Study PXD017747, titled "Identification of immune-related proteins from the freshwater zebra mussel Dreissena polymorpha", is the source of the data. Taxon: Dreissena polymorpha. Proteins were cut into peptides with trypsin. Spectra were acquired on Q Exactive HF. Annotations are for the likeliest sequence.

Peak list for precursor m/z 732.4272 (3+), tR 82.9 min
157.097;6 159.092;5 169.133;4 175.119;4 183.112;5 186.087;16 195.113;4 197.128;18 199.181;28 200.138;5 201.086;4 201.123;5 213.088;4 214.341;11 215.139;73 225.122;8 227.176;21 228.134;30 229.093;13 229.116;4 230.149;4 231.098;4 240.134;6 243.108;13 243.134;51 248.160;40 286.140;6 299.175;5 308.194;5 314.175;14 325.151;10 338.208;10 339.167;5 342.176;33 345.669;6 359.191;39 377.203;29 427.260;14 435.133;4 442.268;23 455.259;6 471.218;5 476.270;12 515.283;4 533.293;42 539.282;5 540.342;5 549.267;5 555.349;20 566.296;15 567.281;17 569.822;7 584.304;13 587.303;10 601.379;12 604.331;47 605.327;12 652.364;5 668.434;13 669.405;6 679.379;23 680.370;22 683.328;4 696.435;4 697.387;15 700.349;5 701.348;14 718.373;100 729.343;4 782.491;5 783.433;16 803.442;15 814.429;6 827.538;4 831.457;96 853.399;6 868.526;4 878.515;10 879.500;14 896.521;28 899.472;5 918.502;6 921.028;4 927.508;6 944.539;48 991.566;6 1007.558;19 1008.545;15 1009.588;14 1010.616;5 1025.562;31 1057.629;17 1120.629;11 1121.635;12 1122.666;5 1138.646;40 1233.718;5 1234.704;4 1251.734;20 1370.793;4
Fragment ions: [(248.160, "y2"), (377.203, "y3"), (476.270, "y4"), (533.293, "y5"), (604.331, "y6"), (718.373, "y7"), (831.457, "y8"), (944.539, "y9"), (1057.629, "y10"), (1370.793, "y13"), (243.134, "b2"), (584.304, "b5"), (697.387, "b6"), (896.521, "b8"), (1025.562, "b9"), (1138.646, "b10"), (569.822, "b10^2+"), (1251.734, "b11"), (230.149, "y2-H2O"), (359.191, "y3-H2O"), (515.283, "y5-H2O"), (587.303, "y6-NH3"), (701.348, "y7-NH3"), (814.429, "y8-NH3"), (927.508, "y9-NH3"), (225.122, "b2-H2O"), (338.208, "b3-H2O"), (566.296, "b5-H2O"), (567.281, "b5-NH3"), (679.379, "b6-H2O"), (878.515, "b8-H2O"), (879.500, "b8-NH3"), (1007.558, "b9-H2O"), (1120.629, "b10-H2O"), (1233.718, "b11-H2O"), (1234.704, "b11-NH3"), (215.139, "a2"), (868.526, "a8"), (157.097, "internal GV"), (186.087, "internal NA"), (199.181, "internal LI-CO"), (200.138, "internal KA"), (201.086, "internal AE"), (201.123, "internal VE-CO"), (213.088, "internal ET-H2O"), (227.176, "internal LI"), (228.134, "internal IN"), (229.093, "internal NN"), (229.116, "internal VE"), (231.098, "internal ET"), (243.108, "internal NAG"), (286.140, "internal GVE"), (342.176, "internal INN"), (442.268, "internal LKAE"), (455.259, "internal LINN"), (1121.635, "b10-H2O M+1")]
Candidates: {"ELINNLKAELLLLNAGVETK": "secure"}
PTMs: none; Mass error: +1.1 ppm; Bonds covered: 15 of 19; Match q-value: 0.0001; Protein match: Uncharacterized protein (DPMN_184286, A0A9D4DIW3); Position in protein: 226-245; Protein's organism: Dreissena polymorpha; Neutral mass: 2194.260 Da; Stretches of unproven order: E1-L2, I3-N5, T19-K20